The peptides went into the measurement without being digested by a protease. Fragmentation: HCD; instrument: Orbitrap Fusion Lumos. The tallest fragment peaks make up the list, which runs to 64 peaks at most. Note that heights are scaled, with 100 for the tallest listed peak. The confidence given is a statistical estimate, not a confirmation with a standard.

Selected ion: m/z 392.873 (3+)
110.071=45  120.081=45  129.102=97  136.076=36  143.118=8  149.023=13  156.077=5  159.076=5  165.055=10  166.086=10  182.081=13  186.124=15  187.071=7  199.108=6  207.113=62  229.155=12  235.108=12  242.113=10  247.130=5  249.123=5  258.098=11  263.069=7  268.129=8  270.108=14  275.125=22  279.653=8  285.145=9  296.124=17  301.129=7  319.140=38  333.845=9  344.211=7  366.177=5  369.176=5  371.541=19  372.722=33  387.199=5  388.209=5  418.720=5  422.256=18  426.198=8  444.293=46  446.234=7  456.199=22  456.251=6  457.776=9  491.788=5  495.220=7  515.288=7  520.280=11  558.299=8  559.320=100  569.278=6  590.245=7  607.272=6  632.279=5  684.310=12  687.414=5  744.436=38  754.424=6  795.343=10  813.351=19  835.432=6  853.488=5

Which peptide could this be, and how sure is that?
M[Oxidation]DAVGKDGRVI (99%)

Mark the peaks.
  263.07 b2
  270.11 b3-CH4SO
  344.21 y6 2+
  369.18 b4-CH4SO
  371.54 precursor-CH4SO 3+
  372.72 y7 2+
  387.20 precursor-NH3 3+
  422.26 y8 2+
  426.20 b5-CH4SO
  444.29 y4
  457.78 y9 2+
  515.29 y10 2+
  559.32 y5
  687.41 y6
  744.44 y7
Probable co-eluting peptide: KSFEDIHHY (3+, m/z 392.52): y1 182.08, y2 319.14, y3 456.20, b5 607.27, y5 684.31, y6 813.35